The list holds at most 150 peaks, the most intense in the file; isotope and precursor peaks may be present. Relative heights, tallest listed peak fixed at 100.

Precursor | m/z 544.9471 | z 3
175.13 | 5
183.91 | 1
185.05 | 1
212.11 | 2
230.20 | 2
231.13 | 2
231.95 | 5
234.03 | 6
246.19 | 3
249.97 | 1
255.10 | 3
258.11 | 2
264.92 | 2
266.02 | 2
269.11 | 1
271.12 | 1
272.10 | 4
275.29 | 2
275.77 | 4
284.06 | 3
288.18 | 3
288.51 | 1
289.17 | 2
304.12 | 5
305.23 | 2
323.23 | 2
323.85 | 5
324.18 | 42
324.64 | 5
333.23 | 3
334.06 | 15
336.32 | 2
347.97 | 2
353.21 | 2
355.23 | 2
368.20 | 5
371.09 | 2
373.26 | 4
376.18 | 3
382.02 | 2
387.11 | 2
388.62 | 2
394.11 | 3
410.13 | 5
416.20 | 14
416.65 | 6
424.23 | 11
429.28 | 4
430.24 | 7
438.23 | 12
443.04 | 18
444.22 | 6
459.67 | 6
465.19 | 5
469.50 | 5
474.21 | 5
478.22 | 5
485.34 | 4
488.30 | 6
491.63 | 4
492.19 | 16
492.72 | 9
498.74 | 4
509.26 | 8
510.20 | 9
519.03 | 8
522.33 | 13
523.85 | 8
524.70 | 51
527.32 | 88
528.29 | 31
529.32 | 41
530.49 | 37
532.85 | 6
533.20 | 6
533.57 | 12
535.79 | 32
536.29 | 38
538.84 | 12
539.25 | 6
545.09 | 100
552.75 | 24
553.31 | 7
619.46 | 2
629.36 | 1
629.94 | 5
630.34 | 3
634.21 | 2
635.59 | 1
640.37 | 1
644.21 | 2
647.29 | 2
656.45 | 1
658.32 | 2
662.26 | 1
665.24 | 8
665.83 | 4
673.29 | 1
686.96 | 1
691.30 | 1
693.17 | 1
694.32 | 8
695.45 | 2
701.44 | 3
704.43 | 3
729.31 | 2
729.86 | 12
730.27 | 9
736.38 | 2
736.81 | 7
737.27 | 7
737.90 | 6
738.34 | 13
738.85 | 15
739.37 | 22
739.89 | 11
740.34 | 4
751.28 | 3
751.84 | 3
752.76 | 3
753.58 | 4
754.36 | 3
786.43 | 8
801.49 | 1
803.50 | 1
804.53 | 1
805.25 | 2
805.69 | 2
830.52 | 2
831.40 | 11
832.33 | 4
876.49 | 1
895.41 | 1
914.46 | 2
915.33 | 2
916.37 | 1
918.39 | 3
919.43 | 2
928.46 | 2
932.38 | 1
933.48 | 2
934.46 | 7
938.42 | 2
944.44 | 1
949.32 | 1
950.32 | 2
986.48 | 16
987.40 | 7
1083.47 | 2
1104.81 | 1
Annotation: 175.13 = y1, 304.12 = y2, 529.32 = y5, 658.32 = y6, 729.31 = y7, 786.43 = y8, 915.33 = y9, 986.48 = y10, 324.18 = b3++, 424.23 = b5++, 552.75 = b8++, 665.24 = b11++, 729.86 = b12++, 916.37 = y9 13C, 987.40 = y10 13C
Peptide call: [TMTpro]-RADAEGAEPGAER
Posterior probability: 99%
Next best: none found
Calculated mass: 1631.8188 Da | Error: +0.4 ppm | Share of listed intensity explained: 17% | Protein: Tetratricopeptide repeat family protein (KY5_5327, A0A291QFX5) | Observed mass: 1631.819 Da

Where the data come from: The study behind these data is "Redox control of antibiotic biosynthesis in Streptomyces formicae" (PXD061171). The sample derives from Streptomyces formicae. The proteins had been digested by trypsin. Instrument = Orbitrap Eclipse; fragmentation = CID. MS2 resolution: low (0.5 m/z tolerance).